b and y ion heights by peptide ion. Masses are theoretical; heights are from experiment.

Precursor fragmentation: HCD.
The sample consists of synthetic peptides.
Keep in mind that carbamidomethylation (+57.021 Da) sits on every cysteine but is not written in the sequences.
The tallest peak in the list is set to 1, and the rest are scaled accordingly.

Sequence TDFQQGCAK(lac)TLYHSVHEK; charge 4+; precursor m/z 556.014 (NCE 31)
557.29	1.00 "y9++"
692.86	0.74 "y11++"
217.08	0.62 "b2"
657.35	0.61 "y10++"
147.11	0.41 "y1"
413.21	0.38 "y3"
364.15	0.38 "b3"
899.44	0.37 "y7"
492.21	0.36 "b4"
736.37	0.33 "y6"
599.31	0.29 "y5"
801.39	0.20 "y13++"
450.22	0.19 "y7++"
368.69	0.18 "y6++"
1113.57	0.17 "y9"
1012.52	0.16 "y8"
577.28	0.15 "y14+++"
512.28	0.11 "y4"
462.25	0.11 "y11+++"
620.27	0.10 "b5"
677.29	0.09 "b6"
506.76	0.08 "y8++"
692.31	0.06 "b17+++"
1313.68	0.04 "y10"
534.60	0.03 "y13+++"
438.57	0.02 "y10+++"
371.86	0.02 "y9+++"
207.11	0.01 "y3++"
1037.97	0.01 "b17++"
772.88	0.01 "y12++"
338.18	0.01 "y8+++"
865.42	0.01 "y14++"
1485.67	0.01 "b12"
904.92	0.01 "b15++"
743.34	0.01 "b12++"

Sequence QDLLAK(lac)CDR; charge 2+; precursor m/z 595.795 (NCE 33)
175.12	1.00 "y1"
244.09	0.87 "b2"
357.18	0.72 "b3"
290.15	0.18 "y2"
470.26	0.09 "b4"
417.71	0.04 "y6++"

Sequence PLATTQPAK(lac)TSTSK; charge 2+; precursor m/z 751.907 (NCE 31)
891.48	1.00 "y8"
211.14	0.67 "b2"
282.18	0.48 "b3"
1292.67	0.30 "y12"
383.23	0.20 "b4"
1120.58	0.19 "y10"
1221.63	0.18 "y11"
422.22	0.18 "y4"
523.27	0.17 "y5"
612.34	0.14 "b6"
1019.54	0.11 "y9"
723.39	0.10 "y6"
147.11	0.08 "y1"
234.14	0.08 "y2"
794.43	0.05 "y7"
484.28	0.05 "b5"
335.19	0.04 "y3"
1405.75	0.03 "y13"
541.30	0.02 "b10++"
446.24	0.02 "y8++"
703.38	0.01 "y13++"
646.84	0.01 "y12++"
780.43	0.01 "b8"
611.32	0.01 "y11++"
560.80	0.01 "y10++"
490.77	0.01 "b9++"
980.54	0.01 "b9"
1356.70	0.01 "b13"